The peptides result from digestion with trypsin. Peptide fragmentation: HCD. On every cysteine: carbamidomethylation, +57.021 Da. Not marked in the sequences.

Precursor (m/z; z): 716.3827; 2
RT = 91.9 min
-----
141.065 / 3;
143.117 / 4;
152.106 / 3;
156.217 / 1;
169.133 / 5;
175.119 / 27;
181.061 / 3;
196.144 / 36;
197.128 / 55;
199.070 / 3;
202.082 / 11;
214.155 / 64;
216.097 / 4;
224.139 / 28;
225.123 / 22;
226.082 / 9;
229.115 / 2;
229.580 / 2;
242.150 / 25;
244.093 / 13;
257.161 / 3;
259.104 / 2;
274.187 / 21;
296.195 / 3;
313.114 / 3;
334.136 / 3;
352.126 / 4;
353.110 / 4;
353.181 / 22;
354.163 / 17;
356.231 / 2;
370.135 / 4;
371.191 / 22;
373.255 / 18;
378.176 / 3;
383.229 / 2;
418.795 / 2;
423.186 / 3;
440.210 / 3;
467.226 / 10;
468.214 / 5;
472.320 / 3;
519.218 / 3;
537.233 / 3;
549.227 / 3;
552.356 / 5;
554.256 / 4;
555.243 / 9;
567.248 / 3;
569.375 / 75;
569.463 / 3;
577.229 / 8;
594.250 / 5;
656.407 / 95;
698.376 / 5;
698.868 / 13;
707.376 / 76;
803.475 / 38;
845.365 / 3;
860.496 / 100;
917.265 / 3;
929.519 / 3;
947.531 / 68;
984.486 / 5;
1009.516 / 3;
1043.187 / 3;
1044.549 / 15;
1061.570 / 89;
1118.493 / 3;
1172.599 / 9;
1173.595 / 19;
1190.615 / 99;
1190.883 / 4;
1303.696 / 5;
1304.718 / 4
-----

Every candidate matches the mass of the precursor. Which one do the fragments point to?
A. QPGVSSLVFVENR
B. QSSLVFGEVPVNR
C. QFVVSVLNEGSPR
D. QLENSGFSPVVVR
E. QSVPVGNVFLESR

D, which is QLENSGFSPVVVR. Matched fragment ions of the b and y series: 2 for A, 4 for B, 2 for C, 14 for D and 3 for E.

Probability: 99%
Peak identities: 860.496 = y8, 1190.615 = y11, 656.407 = y6, 1061.570 = y10, 707.376 = parent-H2O 2+, 569.375 = y5, 947.531 = y9, 214.155 = a2, 197.128 = PV internal, 803.475 = y7, 224.139 = b2-H2O, 175.119 = y1, 242.150 = b2, 353.181 = b3-H2O, 225.123 = b2-NH3, 371.191 = b3, 274.187 = y2, 1173.595 = y11-NH3, 373.255 = y3, 354.163 = b3-NH3, 1044.549 = y10-NH3, 244.093 = EN internal, 202.082 = NS internal, 467.226 = b4-H2O, 555.243 = b5-NH3, 226.082 = EN-H2O internal, 1172.599 = y11-H2O, 1303.696 = y12, 169.133 = PV-CO internal, 216.097 = EN-CO internal, 554.256 = b5-H2O, 296.195 = PVV internal, 929.519 = y9-H2O, 472.320 = y4, 257.161 = y2-NH3, 383.229 = SPVV internal, 356.231 = y3-NH3, 259.104 = NSG internal